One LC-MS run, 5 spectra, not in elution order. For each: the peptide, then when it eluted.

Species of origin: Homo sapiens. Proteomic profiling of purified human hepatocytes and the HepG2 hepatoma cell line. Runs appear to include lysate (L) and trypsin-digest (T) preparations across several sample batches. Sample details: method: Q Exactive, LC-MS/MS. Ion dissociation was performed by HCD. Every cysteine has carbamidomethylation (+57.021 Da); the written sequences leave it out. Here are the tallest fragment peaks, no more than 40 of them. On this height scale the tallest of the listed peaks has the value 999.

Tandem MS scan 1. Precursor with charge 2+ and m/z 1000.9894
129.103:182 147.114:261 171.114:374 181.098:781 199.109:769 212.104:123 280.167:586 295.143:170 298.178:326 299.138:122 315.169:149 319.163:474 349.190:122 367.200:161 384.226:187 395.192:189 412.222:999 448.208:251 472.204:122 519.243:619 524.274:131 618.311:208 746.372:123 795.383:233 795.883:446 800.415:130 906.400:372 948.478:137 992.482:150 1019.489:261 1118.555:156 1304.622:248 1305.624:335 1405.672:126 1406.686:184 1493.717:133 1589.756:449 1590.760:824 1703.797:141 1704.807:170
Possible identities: {"PTVNPSTGEVICQVAEGDK": "99%"}
Fragment ions:
ion	m/z
y1-18	129.103
y1	147.114
a2	171.114
b2-18	181.098
b2	199.109
internal NP	212.104
b3-18	280.167
b3	298.178
internal NPS	299.138
internal TVN	315.169
y3	319.163
a4	384.226
b4-17	395.192
b4	412.222
y4	448.208
internal PSTGE	472.204
y5	519.243
y6	618.311
y7	746.372
y15^2+	795.383
y15^2+ 13C	795.883
y8	906.400
precursor-17^2+	992.482
y9	1019.489
y10	1118.555
y12	1304.622
y12 13C	1305.624
y13	1405.672
y13 13C	1406.686
y15	1589.756
y15 13C	1590.760
y16	1703.797
y16 13C	1704.807
Retention time: 105.6 min

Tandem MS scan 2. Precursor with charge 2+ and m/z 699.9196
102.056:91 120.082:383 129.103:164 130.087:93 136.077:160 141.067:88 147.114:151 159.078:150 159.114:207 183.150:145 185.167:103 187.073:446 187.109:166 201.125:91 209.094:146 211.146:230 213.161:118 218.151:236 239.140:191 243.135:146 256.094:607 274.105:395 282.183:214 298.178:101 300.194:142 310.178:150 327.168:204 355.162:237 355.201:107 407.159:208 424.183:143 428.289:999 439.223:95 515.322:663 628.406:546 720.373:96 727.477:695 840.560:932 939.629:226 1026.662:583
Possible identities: {"GESVSVLVLSPLAK": "99%"}
Fragment ions:
ion	m/z
imm. E	102.056
y1-18	129.103
y1-17	130.087
y1	147.114
a2	159.078
internal SV-28	159.114
internal PL-28	183.150
internal VL-28	185.167
b2	187.073
internal SV	187.109
y2-17	201.125
internal PL	211.146
internal VL	213.161
y2	218.151
b3-18	256.094
b3	274.105
internal PLA	282.183
internal LSP	298.178
internal SVL	300.194
b4-18	355.162
y4	428.289
y5	515.322
y6	628.406
y7	727.477
y8	840.560
y9	939.629
y10	1026.662
Retention time: 159.5 min

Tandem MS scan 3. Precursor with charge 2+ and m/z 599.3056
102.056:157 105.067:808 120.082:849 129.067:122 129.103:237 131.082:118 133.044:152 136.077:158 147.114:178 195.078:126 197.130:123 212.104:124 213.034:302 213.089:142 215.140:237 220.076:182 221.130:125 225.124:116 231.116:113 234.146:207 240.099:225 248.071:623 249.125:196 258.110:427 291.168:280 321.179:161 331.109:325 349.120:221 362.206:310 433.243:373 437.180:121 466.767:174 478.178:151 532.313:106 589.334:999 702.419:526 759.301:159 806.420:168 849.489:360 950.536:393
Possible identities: {"SCTFIGVAAGSK": "99%"}
Fragment ions:
ion	m/z
imm. F	120.082
internal AG	129.067
y1-18	129.103
imm. C(cam)	133.044
y1	147.114
a2	220.076
internal TF-28	221.130
internal TF-18	231.116
y2	234.146
b2	248.071
internal TF	249.125
y3	291.168
b3-18	331.109
b3	349.120
y4	362.206
y5	433.243
y10-18^2+	466.767
b4-18	478.178
y6	532.313
y7	589.334
y8	702.419
y9	849.489
y10	950.536
Retention time: 69.9 min

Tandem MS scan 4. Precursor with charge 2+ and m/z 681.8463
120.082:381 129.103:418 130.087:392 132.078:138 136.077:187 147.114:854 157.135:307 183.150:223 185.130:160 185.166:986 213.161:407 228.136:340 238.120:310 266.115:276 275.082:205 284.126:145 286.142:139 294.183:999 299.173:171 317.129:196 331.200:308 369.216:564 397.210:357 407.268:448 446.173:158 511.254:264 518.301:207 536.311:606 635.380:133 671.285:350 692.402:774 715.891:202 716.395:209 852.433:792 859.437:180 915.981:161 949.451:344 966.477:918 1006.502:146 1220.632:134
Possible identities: {"[Gln->pyro-Glu]-QTALNCGVELFK": "99%"}
Fragment ions:
ion	m/z
imm. F	120.082
y1-18	129.103
y1-17	130.087
y1	147.114
internal AL-28	157.135
internal AL	185.130
internal LN	228.136
b3-18	266.115
internal NC	275.082
b3	284.126
internal GVE	286.142
y2	294.183
internal ALN	299.173
internal CGV	317.129
a4	369.216
b4	397.210
y3	407.268
internal CGVE	446.173
b5	511.254
y4-18	518.301
y4	536.311
y5	635.380
b6	671.285
y6	692.402
y7	852.433
y8-17	949.451
y8	966.477
Retention time: 161.9 min

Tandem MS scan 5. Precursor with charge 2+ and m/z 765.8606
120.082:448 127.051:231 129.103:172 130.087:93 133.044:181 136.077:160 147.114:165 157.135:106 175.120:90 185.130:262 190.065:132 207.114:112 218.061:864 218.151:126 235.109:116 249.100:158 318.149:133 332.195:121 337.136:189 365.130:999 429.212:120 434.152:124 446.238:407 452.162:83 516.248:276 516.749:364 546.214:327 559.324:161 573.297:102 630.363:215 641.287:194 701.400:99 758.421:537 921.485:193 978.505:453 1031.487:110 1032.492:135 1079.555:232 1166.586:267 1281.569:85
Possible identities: {"CGFSTGYGAAINNAK": "99%"}
Fragment ions:
ion	m/z
imm. F	120.082
y1-18	129.103
y1-17	130.087
a1	133.044
imm. Y	136.077
y1	147.114
internal AI-28	157.135
internal AI	185.130
a2	190.065
internal FS-28	207.114
b2	218.061
y2	218.151
internal FS	235.109
y3	332.195
a3	337.136
b3	365.130
y4-17	429.212
b4-18	434.152
y4	446.238
b4	452.162
y5	559.324
y6	630.363
y7	701.400
y8	758.421
y9	921.485
y10	978.505
y11	1079.555
y12	1166.586
Retention time: 74.6 min